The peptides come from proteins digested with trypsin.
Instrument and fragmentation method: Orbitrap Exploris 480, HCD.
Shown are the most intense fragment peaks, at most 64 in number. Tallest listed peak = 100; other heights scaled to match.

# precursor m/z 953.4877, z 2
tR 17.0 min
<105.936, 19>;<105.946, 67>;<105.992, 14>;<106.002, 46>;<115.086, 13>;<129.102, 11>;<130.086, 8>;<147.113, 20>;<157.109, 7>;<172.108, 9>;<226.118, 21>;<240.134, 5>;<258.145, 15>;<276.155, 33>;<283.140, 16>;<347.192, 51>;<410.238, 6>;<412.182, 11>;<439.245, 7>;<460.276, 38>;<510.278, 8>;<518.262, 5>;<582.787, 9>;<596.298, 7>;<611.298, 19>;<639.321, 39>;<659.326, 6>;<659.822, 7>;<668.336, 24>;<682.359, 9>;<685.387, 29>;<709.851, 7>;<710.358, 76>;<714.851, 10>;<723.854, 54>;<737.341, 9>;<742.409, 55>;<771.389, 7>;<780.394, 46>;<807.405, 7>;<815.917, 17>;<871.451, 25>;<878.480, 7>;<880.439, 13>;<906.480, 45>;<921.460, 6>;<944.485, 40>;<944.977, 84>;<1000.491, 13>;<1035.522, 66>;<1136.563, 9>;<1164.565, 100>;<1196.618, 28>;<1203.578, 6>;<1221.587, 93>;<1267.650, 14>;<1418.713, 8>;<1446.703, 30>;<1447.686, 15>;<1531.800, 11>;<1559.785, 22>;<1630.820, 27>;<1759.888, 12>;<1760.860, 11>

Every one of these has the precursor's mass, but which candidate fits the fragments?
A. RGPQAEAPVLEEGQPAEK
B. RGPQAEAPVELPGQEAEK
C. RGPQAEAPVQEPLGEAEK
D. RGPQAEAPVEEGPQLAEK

Answer D: RGPQAEAPVEEGPQLAEK. Matched ions (b and y): 18 for A, 21 for B, 18 for C and 30 for D.

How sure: very high, 99%
Interpreted peaks:
129.102	y1-H2O
130.086	y1-NH3
147.113	y1
226.118	internal PQ
258.145	y2-H2O
276.155	y2
283.140	internal GPQ
347.192	y3
410.238	internal PQLA
412.182	internal EGPQ
439.245	b4
460.276	y4
510.278	b5
518.262	b10^2+
582.787	b11^2+
611.298	b12^2+
639.321	b6
659.822	b13^2+
682.359	a7
685.387	y6
710.358	b7
714.851	b14-H2O^2+
723.854	b14^2+
742.409	y7
771.389	b15-H2O^2+
780.394	b15^2+
807.405	b8
815.917	b16^2+
871.451	y8
878.480	a9
880.439	b17^2+
906.480	b9
944.485	parent-H2O^2+
944.977	parent-NH3^2+
1000.491	y9
1035.522	b10
1136.563	a11
1164.565	b11
1196.618	y11
1203.578	b12-H2O
1221.587	b12
1267.650	y12
1446.703	b14
1559.785	b15
1630.820	b16